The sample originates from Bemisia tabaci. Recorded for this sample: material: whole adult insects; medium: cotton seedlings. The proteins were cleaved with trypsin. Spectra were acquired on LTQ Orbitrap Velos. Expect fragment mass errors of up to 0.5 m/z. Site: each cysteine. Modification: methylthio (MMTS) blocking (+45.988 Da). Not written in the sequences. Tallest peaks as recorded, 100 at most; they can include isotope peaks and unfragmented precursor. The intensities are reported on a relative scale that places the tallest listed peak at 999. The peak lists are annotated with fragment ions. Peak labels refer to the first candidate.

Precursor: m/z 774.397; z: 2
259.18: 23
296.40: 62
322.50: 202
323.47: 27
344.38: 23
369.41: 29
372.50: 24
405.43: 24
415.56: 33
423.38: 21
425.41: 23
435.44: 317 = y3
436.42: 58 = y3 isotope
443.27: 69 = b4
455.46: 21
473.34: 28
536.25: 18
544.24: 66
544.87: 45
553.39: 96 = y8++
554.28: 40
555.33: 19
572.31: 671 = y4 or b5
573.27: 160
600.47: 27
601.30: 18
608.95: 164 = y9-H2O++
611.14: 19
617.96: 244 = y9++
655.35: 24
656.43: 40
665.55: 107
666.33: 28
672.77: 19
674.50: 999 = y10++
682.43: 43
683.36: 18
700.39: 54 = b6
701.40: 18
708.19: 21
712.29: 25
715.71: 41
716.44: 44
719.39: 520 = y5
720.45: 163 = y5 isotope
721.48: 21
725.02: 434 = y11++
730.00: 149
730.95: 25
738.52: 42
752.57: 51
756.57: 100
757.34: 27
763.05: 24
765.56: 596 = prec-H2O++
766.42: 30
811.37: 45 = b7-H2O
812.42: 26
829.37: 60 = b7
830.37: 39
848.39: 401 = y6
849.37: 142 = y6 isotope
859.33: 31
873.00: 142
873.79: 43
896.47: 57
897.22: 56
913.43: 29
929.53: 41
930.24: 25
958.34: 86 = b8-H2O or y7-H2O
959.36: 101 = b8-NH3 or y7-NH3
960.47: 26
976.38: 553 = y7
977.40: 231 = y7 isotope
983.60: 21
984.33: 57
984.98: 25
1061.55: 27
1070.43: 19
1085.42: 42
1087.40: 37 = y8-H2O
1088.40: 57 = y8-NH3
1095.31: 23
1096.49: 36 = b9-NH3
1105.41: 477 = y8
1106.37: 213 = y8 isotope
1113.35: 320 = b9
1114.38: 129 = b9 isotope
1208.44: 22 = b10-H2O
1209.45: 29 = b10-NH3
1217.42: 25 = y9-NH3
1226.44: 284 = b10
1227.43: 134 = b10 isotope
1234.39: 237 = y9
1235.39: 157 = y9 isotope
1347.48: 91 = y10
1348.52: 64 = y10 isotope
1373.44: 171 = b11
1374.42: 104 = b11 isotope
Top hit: VTLEEQEFHLFR - very strong
Chemical formula: C71H106N18O21
Calculated mass: 1546.7780 Da
Source protein: 10 kDa heat shock protein, mitochondrial (BEMITA_LOCUS8462, A0A9P0AEP9)
Protein's organism: Bemisia tabaci
Measured neutral mass: 1546.779 Da
Order taken from the database: F8-H9